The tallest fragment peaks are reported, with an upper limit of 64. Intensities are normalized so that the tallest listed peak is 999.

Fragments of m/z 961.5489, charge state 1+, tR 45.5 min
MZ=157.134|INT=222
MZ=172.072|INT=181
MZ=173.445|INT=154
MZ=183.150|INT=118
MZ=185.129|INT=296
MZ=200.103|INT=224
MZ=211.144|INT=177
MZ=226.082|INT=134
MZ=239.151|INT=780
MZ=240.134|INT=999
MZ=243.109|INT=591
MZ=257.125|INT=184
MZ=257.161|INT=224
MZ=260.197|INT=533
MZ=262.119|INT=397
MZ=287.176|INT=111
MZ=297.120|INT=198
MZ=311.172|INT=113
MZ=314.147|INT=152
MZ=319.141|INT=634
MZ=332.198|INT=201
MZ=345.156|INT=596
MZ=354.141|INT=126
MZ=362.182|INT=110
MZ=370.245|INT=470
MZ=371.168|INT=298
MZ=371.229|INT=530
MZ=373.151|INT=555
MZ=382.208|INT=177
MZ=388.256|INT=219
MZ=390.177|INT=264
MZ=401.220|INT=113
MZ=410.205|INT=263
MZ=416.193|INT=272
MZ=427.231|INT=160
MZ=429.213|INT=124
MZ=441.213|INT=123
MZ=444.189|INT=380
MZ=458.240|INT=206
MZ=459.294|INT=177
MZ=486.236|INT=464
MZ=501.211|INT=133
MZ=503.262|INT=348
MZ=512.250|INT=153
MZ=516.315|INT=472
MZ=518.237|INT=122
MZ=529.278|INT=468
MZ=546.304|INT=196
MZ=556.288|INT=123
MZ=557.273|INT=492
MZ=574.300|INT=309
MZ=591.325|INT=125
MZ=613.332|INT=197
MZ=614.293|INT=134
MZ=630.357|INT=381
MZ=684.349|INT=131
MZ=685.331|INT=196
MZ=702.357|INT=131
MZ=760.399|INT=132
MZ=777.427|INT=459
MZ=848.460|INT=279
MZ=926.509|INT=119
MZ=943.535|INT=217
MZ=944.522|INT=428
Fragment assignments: a(2) = 157.134, b(2) = 185.129, int(NGA) = 243.109, int(GAQ) = 257.125, y(2) = 260.197, int(FNG) = 319.141, b(3) = 332.198, y(3)-H2O = 370.245, int(NGAQ) = 371.168, y(3) = 388.256, int(FNGA) = 390.177, b(4)-NH3 = 429.213, y(4) = 459.294, b(5)-NH3 = 486.236, b(5) = 503.262, y(5) = 516.315, a(6) = 546.304, b(6)-H2O = 556.288, b(6)-NH3 = 557.273, b(6) = 574.300, y(6)-NH3 = 613.332, y(6) = 630.357, b(7)-H2O = 684.349, b(7)-NH3 = 685.331, b(7) = 702.357, y(7)-NH3 = 760.399, y(7) = 777.427, parent-H2O = 943.535, parent-NH3 = 944.522
Candidate peptides:
- ALFNGAQKL, probability 99%
PTMs: none | Elemental formula: C44H72N12O12 | Theoretical neutral mass: 960.5393 Da | Matched intensity: 49%

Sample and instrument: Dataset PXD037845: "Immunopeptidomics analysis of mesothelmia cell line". Organism: Homo sapiens. No digest: the peptides were measured without adding a protease. What were the spectra measured on? Orbitrap Fusion.